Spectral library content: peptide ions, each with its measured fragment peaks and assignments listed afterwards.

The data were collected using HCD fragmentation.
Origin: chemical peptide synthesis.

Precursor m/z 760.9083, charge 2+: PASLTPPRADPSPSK
129.102	4	y1-H2O
141.102	2	a2
147.112	3	y1
169.097	4	b2
234.145	2	y2
238.119	1	b3-H2O
256.129	6	b3
284.158	1	?
304.161	1	?
313.186	2	y3-H2O
331.154	1	?
331.198	18	y3
341.216	4	a4
351.203	4	b4-H2O
369.215	6	b4
418.229	2	y4
428.216	1	?
434.240	1	?
442.264	1	a5
452.252	9	b5-H2O
470.262	14	b5
497.272	6	y5-H2O
515.282	100	y5
526.284	2	y10++
537.280	3	internal PPRAD
576.806	2	y11++
676.862	7	y13++
687.855	2	b14++
688.345	1	?
697.356	2	?
699.312	1	?
707.315	5	?
707.830	3	?
708.351	1	?
712.377	1	y14++
712.889	2	?
717.373	1	?
724.818	1	?
725.338	1	?
728.849	1	?
729.350	3	?
730.829	1	?
734.830	1	?
738.887	3	?
743.330	3	?
743.843	1	?
751.912	15	prec-H2O++
752.390	16	prec-NH3++
752.880	5	?
754.989	1	?
838.443	2	?
923.445	1	?
954.498	1	y9
1006.532	92	b10
1034.531	2	y10-NH3
1051.292	1	?
1051.555	28	y10
1053.545	3	?
1057.481	1	?
1152.603	6	y11
1190.620	7	b12
1352.727	4	y13
1374.696	1	b14
1423.779	1	?
Estimated probability: 99%

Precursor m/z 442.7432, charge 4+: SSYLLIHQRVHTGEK
110.071	8	immonium H
112.076	7	?
120.081	26	?
129.066	17	?
129.102	53	y1-H2O
130.065	9	?
130.086	13	y1-NH3
136.076	49	immonium Y
140.071	9	?
143.118	8	?
147.077	35	a2
147.113	24	y1
157.134	9	?
158.060	7	?
159.092	31	?
173.092	16	?
175.071	20	b2
175.119	8	?
199.180	12	?
223.108	21	internal SY-CO
230.129	22	?
233.165	8	?
249.160	34	internal YL-CO
251.102	10	internal SY
251.150	8	internal IH
258.124	29	?
277.155	17	internal YL
315.202	18	?
320.124	8	b3-H2O
329.161	10	?
364.528	8	y9+++
405.850	7	?
416.556	7	?
420.262	9	?
421.227	7	?
425.254	7	?
434.258	100	?
436.584	18	?
438.241	15	prec-H2O++++
438.492	14	prec-H2O++++ iso1
439.918	27	y11+++
477.613	47	y12+++
477.760	12	y8++
487.285	7	?
513.230	11	?
531.967	61	y13+++
543.326	8	?
543.826	20	?
546.289	42	y9++
552.257	8	?
556.381	12	?
560.977	21	y14+++
572.262	11	?
577.795	7	?
593.360	15	?
602.831	40	y10++
606.264	14	?
624.337	8	?
627.419	62	?
642.861	7	?
650.366	8	y11-H2O++
659.373	99	y11++
698.456	30	?
715.915	44	y12++
Estimated probability: 99%

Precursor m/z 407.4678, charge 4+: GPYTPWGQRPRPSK
110.071	3	?
120.081	6	?
127.087	15	a2
129.102	15	y1-H2O
130.065	5	?
130.086	3	y1-NH3
136.076	12	immonium Y
141.102	4	?
143.118	3	?
147.113	7	y1
155.082	10	b2
157.133	3	?
159.092	22	immonium W
169.097	4	?
171.113	3	?
173.128	4	?
175.119	7	?
185.165	2	?
187.086	3	?
192.102	4	?
201.123	2	?
215.139	2	?
233.128	3	internal PY-CO
237.124	7	internal YT-CO
256.145	4	internal PW-CO
261.123	3	internal PY
265.118	3	internal YT
284.139	5	internal PW
309.158	3	?
318.144	4	b3
337.669	4	?
342.187	2	internal GQR
344.160	2	?
370.729	3	y6++
388.960	2	?
391.197	2	a4
398.216	2	?
399.220	2	?
401.182	3	b4-H2O
403.560	29	y10+++
419.193	5	b4
434.760	8	y7++
437.242	6	y11+++
454.758	5	y8-NH3++
459.252	3	?
459.747	2	?
463.270	100	y8++
485.591	2	?
498.235	6	b5-H2O
506.227	2	?
516.244	3	b5
520.292	3	?
526.305	3	?
543.292	3	?
553.313	8	?
554.778	3	?
556.310	32	y9++
557.796	3	?
584.352	6	y5
604.836	27	y10++
614.388	3	?
647.351	9	?
718.388	9	?
751.421	3	?
Estimated probability: 99%